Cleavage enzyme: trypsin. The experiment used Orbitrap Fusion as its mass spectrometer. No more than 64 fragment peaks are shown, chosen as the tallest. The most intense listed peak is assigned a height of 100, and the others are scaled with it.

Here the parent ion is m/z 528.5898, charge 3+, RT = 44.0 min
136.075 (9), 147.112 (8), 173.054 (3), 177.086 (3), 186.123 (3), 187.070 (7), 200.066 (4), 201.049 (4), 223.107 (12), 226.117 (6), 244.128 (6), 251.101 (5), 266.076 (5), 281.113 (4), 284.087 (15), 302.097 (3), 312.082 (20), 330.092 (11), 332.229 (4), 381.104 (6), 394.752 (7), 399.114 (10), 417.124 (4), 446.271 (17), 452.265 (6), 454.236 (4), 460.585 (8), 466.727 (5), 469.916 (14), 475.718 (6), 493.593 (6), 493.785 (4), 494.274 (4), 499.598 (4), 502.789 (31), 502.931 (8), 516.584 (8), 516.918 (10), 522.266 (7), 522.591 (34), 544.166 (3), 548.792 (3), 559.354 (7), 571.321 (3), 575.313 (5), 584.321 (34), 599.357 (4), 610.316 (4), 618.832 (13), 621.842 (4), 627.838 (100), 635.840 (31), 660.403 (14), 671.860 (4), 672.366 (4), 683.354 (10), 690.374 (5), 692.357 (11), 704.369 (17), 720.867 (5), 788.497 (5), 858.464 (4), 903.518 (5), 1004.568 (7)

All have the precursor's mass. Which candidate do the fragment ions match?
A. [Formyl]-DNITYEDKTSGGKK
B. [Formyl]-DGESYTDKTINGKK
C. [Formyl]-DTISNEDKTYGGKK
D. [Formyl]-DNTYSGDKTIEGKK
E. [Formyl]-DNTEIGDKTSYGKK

B
Ion matches (b and y): 3 for A, 18 for B, 3 for C, 3 for D and 3 for E.

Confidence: fairly confident
Interpreted peaks: 147.112 (y1); 332.229 (y3); 446.271 (y4); 559.354 (y5); 660.403 (y6); 788.497 (y7); 394.752 (y7(2+)); 903.518 (y8); 452.265 (y8(2+)); 1004.568 (y9); 502.789 (y9(2+)); 584.321 (y10(2+)); 627.838 (y11(2+)); 692.357 (y12(2+)); 720.867 (y13(2+)); 201.049 (b2); 330.092 (b3); 417.124 (b4); 493.785 (y9-18(2+)); 494.274 (y9-17(2+)); 575.313 (y10-18(2+)); 618.832 (y11-18(2+)); 683.354 (y12-18(2+)); 312.082 (b3-18); 399.114 (b4-18); 173.054 (a2); 302.097 (a3); 186.123 (int. GK); 187.070 (int. GE); 223.107 (int. SY-28); 244.128 (int. DK); 251.101 (int. SY); 136.075 (imm Y)